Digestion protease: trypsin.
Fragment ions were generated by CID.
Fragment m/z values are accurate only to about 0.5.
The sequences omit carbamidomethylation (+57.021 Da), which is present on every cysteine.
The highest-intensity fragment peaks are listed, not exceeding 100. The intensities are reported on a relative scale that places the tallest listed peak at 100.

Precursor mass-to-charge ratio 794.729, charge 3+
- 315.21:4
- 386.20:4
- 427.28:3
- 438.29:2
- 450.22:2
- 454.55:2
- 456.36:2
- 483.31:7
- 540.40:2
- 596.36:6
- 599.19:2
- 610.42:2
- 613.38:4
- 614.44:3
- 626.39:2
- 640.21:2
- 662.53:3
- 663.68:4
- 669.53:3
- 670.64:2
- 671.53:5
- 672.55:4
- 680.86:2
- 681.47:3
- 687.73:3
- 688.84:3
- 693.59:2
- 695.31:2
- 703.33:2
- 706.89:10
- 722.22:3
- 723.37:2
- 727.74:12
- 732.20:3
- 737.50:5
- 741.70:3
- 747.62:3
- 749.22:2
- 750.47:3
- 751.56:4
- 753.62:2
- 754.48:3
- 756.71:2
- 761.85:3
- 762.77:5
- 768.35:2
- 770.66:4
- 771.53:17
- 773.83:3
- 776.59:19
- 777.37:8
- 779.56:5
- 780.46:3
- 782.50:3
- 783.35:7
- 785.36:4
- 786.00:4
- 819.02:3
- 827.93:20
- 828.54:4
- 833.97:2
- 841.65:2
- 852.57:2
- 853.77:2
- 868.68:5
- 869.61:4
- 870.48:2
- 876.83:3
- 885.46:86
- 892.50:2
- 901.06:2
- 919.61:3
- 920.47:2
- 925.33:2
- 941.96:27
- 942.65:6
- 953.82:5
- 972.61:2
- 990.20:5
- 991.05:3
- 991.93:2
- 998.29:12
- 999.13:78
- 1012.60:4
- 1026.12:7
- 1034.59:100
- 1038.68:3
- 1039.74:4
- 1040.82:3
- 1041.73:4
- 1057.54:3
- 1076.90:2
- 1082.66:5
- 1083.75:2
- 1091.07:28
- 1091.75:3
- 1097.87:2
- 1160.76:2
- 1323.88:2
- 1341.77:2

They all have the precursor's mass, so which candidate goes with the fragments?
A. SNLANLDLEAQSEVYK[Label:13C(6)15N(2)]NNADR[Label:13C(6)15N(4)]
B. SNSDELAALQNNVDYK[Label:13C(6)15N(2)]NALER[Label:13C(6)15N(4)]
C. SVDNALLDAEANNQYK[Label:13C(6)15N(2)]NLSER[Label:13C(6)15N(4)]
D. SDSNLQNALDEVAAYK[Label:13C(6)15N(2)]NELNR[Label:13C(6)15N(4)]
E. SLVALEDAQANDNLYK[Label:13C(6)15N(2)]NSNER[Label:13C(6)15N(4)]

Candidate A: SNLANLDLEAQSEVYK[Label:13C(6)15N(2)]NNADR[Label:13C(6)15N(4)]. The b and y ion matches total 18 for A, 12 for B, 4 for C, 4 for D and 9 for E.

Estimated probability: 99%
Peak identities: y5 (599.19), y11 (1341.77), y12++ (706.89), y13++ (771.53), y14++ (827.93), y15++ (885.46), y16++ (941.96), y17++ (999.13), y18++ (1034.59), y19+++ (727.74), b3 (315.21), b4 (386.20), b6 (613.38)